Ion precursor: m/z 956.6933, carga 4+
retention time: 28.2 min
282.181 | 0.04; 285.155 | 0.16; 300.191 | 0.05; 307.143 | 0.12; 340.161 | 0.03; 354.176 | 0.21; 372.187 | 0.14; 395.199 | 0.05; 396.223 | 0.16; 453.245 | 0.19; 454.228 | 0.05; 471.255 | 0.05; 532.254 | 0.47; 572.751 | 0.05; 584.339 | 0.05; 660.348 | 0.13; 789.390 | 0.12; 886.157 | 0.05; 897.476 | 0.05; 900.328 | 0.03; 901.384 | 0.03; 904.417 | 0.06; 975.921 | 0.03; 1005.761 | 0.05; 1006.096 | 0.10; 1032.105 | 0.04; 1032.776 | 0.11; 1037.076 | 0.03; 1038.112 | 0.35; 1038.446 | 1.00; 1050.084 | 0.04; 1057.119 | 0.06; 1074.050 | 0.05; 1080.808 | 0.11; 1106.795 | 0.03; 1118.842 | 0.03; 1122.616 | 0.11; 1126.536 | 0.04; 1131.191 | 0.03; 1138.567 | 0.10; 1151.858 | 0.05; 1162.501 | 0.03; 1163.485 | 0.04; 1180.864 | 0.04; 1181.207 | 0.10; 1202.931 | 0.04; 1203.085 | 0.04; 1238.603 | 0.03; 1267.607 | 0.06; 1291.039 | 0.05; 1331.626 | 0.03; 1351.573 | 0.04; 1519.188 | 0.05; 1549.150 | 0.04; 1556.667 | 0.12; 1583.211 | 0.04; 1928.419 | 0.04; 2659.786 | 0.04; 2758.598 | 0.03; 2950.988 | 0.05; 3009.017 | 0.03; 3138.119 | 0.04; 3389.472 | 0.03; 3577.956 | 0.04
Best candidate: [Carbamidomethyl]-GGLSVIKPPTDEQQQRPQEEEEEEEDEKPQC[Carbamidomethyl]K (40%)
Observed mass: 3822.744 Da
Fragment annotation:
  1038.446 y25 3+ 13C
  532.254 y4
  1038.112 y25 3+
  354.176 b4-H2O
  453.245 b5-H2O
  285.155 b3
  372.187 b4
  660.348 y5
  789.390 y6
  307.143 y2
  1556.667 y25 2+
  1080.808 y26 3+
  1122.616 b11
  1006.096 y24 3+ 13C
  904.417 y7
  572.751 y9-H2O 2+
  300.191 internal LSV
  584.339 b6
  1005.761 y24 3+
  395.199 y6 2+
  471.255 b5
  1351.573 y21 2+
  282.181 internal LSV-H2O
  901.384 y21 3+
  1331.626 b23 2+
  1162.501 y9

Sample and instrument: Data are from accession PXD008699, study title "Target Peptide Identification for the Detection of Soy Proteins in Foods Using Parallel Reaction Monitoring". Sample: Glycine max. The study sought target peptides for detecting soy protein in foods such as a cookie matrix using parallel reaction monitoring. Soy ingredients were extracted and digested and analysed by data-dependent discovery LC-MS/MS to find candidate peptides. Sample details: material: seed (soy ingredient); extract: Tris-HCl urea DTT PVPP buffer, tryptic digest. Proteins were subjected to digestion with trypsin. Fragment spectra were generated by HCD and measured on Q Exactive.